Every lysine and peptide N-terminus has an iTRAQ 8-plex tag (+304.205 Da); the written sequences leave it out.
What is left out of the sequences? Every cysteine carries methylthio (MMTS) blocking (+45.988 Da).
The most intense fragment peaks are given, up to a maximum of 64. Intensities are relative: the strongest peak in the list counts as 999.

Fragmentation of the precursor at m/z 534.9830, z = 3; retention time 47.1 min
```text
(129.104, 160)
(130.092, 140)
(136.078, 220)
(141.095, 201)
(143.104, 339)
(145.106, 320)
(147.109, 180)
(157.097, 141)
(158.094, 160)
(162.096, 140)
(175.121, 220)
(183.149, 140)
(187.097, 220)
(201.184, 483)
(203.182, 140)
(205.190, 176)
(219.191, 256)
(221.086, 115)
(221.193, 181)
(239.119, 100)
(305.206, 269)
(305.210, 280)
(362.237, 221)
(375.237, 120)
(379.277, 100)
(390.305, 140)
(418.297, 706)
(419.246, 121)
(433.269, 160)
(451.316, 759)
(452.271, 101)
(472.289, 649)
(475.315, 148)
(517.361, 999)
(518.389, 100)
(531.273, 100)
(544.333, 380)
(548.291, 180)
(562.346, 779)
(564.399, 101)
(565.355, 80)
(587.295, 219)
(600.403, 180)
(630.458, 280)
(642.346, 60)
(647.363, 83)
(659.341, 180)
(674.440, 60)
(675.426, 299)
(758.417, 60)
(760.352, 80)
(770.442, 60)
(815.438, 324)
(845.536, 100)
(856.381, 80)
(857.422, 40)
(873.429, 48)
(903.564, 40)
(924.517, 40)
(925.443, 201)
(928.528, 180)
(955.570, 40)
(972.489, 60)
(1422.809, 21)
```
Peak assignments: y1 at 175.121, y5 at 659.341, y6 at 758.417, y7 at 815.438, y8 at 928.528, b1 at 362.237, b2 at 475.315, b3 at 562.346, b4 at 675.426, b6 at 845.536, y1-17 at 158.094, b3-18 at 544.333, whole tag at 305.210
Assignment: GLSIIGVQQIDR, fairly confident, 90%
Mods: only the fixed ones
Chemical formula: C63[13C]7H123N20[15N]O21
Share of listed intensity explained: 25%
Backbone bonds with an ion: 8 of 11
Protein: Threonylcarbamoyladenosine tRNA methylthiotransferase (CDKAL1, Q5VV42)
Organism: Homo sapiens
Precursor neutral mass: 1601.927 Da
Order not shown by the fragments: Q8-D11

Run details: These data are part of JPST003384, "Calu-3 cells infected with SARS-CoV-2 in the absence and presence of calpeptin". The sample was taken from Homo sapiens. Conditions of this sample: strain: Calu-3; material: cells. Proteolytic enzyme: trypsin. Run on TripleTOF 5600.